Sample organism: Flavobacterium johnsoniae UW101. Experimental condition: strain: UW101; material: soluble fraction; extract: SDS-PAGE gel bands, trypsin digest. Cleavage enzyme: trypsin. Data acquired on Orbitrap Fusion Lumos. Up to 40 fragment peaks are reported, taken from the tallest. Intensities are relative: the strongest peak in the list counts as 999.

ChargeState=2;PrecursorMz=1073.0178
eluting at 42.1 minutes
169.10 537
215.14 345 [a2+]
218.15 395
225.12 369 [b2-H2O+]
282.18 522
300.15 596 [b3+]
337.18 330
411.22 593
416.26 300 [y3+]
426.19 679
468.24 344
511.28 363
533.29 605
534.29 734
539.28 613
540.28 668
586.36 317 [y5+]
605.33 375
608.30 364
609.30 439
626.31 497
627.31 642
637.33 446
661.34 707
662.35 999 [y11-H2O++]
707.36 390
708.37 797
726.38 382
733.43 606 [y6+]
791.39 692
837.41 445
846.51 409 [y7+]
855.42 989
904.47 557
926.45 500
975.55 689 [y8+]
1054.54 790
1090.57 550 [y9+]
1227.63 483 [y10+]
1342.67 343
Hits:
1) ELGIEFDNHDEIFGIIQR (prob. 90%)
Mods: none | Calculated mass: 2144.0538 Da | Precursor mass error: -15.3 ppm | Matched intensity: 26% | Cleavages seen: 8 of 17 | Protein's organism: Flavobacterium johnsoniae | Precursor neutral mass: 2144.021 Da | Stretches of unproven order: E1-G3, I4-N8, G14-I15, I16-R18